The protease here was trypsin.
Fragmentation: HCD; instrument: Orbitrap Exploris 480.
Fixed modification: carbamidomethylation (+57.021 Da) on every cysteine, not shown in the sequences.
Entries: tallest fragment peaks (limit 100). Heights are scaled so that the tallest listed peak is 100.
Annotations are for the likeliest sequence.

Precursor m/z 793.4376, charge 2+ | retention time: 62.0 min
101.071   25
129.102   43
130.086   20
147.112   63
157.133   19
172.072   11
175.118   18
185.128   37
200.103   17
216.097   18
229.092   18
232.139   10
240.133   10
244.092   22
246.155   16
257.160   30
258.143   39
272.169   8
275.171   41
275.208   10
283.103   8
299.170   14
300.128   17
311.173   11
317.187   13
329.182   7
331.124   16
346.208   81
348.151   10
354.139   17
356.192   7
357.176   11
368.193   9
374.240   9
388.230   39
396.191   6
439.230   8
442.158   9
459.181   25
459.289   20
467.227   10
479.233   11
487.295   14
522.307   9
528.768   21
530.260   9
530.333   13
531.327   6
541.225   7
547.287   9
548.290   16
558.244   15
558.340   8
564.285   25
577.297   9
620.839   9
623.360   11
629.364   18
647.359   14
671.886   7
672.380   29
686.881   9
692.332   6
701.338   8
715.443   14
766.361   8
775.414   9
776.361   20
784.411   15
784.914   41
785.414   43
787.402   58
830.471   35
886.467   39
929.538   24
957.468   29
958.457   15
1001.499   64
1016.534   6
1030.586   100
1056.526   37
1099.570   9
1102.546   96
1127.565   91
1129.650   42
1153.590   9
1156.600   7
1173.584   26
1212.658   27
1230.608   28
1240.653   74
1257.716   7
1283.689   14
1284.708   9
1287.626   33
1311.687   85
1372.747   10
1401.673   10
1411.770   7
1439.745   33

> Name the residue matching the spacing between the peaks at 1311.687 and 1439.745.
The peaks are 128.058 apart, matching glutamine (Q) with residue mass 128.059.

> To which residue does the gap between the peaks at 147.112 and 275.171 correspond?
The distance between the peaks is 128.059, which fits the residue mass of glutamine (Q), 128.059.

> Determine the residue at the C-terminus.
The residue is lysine (K).

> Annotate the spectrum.
147.112: y1, 275.171: y2, 346.208: y3, 459.289: y4, 530.333: y5, 671.886: y12++, 244.092: b2, 357.176: b3, 957.468: b8, 479.233: b8++, 1056.526: b9, 528.768: b9++, 1127.565: b10, 564.285: b10++, 1240.653: b11, 1311.687: b12, 1439.745: b13, 129.102: y1-H2O, 130.086: y1-NH3, 257.160: y2-H2O, 258.143: y2-NH3, 1212.658: y11-NH3, 216.097: a2, 329.182: a3, 1099.570: a10, 1283.689: a12, 784.914: parent-NH3++, 101.071: immonium Q, 785.414: parent-NH3++ iso1

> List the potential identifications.
NEIVRDTEVAIAQK 90%
Apparently also in the isolation window: LANGGATDVDNAVAAAR (2+, m/z 793.40): 175.118: y1, 185.128: b2, 246.155: y2, 299.170: b3, 356.192: b4, 388.230: y4, 487.295: y5, 672.380: y7, 787.402: y8, 886.467: y9, 1001.499: y10, 1102.546: y11, 1173.584: y12, 1230.608: y13, 1287.626: y14, 1401.673: y15